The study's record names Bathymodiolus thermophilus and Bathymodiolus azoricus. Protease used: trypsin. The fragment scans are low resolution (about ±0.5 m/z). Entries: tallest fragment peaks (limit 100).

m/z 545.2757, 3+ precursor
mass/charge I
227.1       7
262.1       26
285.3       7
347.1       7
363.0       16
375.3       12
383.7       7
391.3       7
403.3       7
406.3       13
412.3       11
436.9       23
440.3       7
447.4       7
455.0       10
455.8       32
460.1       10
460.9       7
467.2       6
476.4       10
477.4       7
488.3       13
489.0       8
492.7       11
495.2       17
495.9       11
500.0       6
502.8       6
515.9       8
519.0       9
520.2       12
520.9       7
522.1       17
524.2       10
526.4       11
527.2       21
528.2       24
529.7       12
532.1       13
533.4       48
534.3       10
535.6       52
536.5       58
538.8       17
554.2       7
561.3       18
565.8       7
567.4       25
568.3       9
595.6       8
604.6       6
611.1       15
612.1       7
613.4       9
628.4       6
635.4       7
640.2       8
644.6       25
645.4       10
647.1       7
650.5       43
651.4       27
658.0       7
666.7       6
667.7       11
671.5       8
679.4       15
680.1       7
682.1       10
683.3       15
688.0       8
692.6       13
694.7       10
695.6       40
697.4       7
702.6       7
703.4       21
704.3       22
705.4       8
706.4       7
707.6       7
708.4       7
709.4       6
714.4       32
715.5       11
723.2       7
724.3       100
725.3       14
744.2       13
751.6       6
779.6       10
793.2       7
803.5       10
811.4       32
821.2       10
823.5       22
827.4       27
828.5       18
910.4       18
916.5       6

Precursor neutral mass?
First m/z − 1.00728, then × 3: 1632.805 Da.

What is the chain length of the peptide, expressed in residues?
Its length is 14 residues.

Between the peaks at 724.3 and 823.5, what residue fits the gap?
Difference 99.2, in line with valine (V) (residue mass 99.1).

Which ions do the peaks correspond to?
347.1 y3 +AEK, 561.3 y5 +TL, 724.3 y6 +Y, 823.5 y7 +V, 412.3 y7++, 476.4 y8++ +Q, 703.4 y12++, 520.2 b5, 683.3 b6 +Y, 811.4 b7 +Q, 406.3 b7++, 910.4 b8 +V, 455.8 b8++, 644.6 b11++ +YTL, 725.3 y6 M+1

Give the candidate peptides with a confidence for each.
VESGFYQVYTLAEK
Confidence: 99%

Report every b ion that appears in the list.
b5, b6, b7, b8 and b11.

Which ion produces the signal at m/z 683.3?
m/z 683.3 is assigned as b6, that is, the first 6 residues (VESGFY), charge 1+.

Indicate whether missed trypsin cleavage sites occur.
Missed sites: 0.

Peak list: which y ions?
y3, y5, y6, y7, y8 and y12.